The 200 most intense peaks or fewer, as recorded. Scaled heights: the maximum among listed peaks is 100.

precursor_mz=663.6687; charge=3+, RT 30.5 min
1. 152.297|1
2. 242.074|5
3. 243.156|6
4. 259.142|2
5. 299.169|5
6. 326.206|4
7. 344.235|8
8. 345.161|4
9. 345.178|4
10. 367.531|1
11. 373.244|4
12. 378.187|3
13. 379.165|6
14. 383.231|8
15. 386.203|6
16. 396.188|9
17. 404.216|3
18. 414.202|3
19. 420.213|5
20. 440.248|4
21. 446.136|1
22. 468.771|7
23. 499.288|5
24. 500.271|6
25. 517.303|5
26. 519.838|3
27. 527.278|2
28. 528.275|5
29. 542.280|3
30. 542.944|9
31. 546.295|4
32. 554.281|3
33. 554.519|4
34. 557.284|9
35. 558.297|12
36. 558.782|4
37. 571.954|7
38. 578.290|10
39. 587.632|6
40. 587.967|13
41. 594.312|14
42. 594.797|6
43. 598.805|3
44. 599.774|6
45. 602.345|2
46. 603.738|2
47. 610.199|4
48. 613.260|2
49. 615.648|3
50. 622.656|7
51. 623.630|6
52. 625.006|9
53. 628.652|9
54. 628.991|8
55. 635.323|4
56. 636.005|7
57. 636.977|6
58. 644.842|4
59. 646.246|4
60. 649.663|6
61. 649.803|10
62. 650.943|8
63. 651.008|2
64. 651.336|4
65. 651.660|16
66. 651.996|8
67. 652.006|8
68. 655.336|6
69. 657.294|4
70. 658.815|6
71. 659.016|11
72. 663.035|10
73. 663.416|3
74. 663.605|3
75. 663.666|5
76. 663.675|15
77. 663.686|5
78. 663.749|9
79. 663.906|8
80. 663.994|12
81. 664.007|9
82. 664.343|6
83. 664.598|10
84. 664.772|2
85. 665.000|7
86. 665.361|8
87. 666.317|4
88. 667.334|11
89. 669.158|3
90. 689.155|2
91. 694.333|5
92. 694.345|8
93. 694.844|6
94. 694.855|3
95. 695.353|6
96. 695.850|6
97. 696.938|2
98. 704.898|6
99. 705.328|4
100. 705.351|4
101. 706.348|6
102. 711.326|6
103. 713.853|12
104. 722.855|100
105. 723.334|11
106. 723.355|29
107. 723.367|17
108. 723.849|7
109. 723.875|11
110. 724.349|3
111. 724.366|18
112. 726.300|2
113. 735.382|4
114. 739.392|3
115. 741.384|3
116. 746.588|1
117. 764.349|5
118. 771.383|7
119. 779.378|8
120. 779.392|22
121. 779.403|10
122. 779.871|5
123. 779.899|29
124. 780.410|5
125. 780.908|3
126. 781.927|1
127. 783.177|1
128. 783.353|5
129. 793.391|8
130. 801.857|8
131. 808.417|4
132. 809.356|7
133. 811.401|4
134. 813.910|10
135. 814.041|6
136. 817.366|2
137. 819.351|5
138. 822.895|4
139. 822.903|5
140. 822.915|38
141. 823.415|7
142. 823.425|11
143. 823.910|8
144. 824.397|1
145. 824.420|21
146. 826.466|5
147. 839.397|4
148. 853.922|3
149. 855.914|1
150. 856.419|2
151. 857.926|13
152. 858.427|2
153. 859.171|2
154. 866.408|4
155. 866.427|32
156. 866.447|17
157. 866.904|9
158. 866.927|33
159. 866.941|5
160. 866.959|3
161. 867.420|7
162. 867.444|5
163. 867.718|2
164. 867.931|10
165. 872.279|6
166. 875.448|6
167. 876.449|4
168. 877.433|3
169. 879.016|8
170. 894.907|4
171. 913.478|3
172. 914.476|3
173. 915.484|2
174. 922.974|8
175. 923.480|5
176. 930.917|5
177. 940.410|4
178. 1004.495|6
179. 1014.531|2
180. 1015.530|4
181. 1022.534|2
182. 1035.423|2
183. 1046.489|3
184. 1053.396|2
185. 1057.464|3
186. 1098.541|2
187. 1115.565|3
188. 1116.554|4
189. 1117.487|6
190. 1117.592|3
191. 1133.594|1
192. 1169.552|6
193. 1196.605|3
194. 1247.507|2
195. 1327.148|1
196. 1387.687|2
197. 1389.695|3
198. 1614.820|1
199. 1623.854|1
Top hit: SGLSSIGSNATTSHTGALAEK
Confidence: 90%
Elemental formula: C81H137N25O33
Theoretical neutral mass: 1987.9811 Da
Precursor mass error: +1.6 ppm
Bonds covered: 9 of 20
From protein: Acetate--CoA ligase [ADP-forming] I subunit alpha (NEF87_000598, A0ABY6HLY8)
Protein positions: 256-276
Species: Candidatus Lokiarchaeum
Precursor neutral mass: 1987.984 Da
Order not shown by the fragments: S1-G2, S8-A10, S13-K21
Fragment annotation: 345.178 = b4; 414.202 = b5-H2O; 527.278 = b6-H2O; 615.648 = y19³⁺; 663.666 = precursor³⁺; 694.345 = y14²⁺; 694.844 = y14²⁺ M+1; 713.853 = y15-H2O²⁺; 722.855 = y15²⁺; 723.355 = y15²⁺ M+1; 779.392 = y16²⁺; 779.899 = y16²⁺ M+1; 813.910 = y17-H2O²⁺; 822.915 = y17²⁺; 823.415 = y17²⁺ M+1; 823.910 = y17²⁺ M+2; 856.419 = b10-H2O; 857.926 = y18-NH3²⁺; 858.427 = y18-NH3²⁺ M+1; 866.427 = y18²⁺; 866.927 = y18²⁺ M+1; 913.478 = y9; 922.974 = y19²⁺; 923.480 = y19²⁺ M+1; 1014.531 = y10; 1098.541 = y11-NH3; 1115.565 = y11; 1387.687 = y14

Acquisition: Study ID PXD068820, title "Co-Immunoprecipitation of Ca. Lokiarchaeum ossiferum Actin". The sample derives from Candidatus Lokiarchaeum ossiferum. Conditions of this sample: material: formaldehyde-crosslinked cell lysate; treatment: IgG beads (control); extract: immunoprecipitation, on-bead digest. Cleavage enzyme: trypsin. Instrument = timsTOF HT.